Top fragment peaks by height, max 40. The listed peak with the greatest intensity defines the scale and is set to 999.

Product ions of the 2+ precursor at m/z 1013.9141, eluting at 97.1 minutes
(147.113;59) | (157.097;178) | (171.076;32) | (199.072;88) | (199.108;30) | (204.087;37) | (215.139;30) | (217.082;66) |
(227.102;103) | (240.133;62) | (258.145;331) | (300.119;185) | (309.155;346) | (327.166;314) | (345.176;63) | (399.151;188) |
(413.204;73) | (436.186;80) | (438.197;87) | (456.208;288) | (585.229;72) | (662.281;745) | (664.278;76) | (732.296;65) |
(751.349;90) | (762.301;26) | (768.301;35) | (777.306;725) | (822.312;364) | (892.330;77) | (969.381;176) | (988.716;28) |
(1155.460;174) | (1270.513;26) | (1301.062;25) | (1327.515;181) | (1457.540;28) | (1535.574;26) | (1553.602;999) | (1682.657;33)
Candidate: (carb)-LTSEPEGDWFC(cam)PEC(cam)EK 99%
Monoisotopic mass: 2025.8084 Da
Precursor error: +2.6 ppm
Intensity explained: 82%
From protein: MYND-type zinc finger-containing chromatin reader ZMYND8 (ZMYND8, Q9ULU4)
Organism: Homo sapiens
Precursor neutral mass: 2025.814 Da
Assignments:
147.11  y1
157.10  b1
199.07  int. SE-H2O
199.11  int. EP-CO
217.08  int. SE
227.10  int. EP
240.13  b2-H2O
258.15  b2
327.17  b3-H2O
345.18  b3
399.15  int. PEGD
436.19  y3
456.21  b4-H2O
585.23  int. PEGDW
662.28  y5
732.30  int. PEGDWF
768.30  y12-H2O^2
777.31  y12^2
822.31  y6
969.38  y7
1155.46  y8
1327.52  y10
1553.60  y12
1682.66  y13

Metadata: The sample was prepared from Homo sapiens. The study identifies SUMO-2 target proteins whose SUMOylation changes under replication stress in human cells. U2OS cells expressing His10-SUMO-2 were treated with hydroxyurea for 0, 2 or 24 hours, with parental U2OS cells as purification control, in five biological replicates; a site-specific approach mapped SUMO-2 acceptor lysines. Proteolysis: trypsin. The technique used to fragment the peptides was HCD.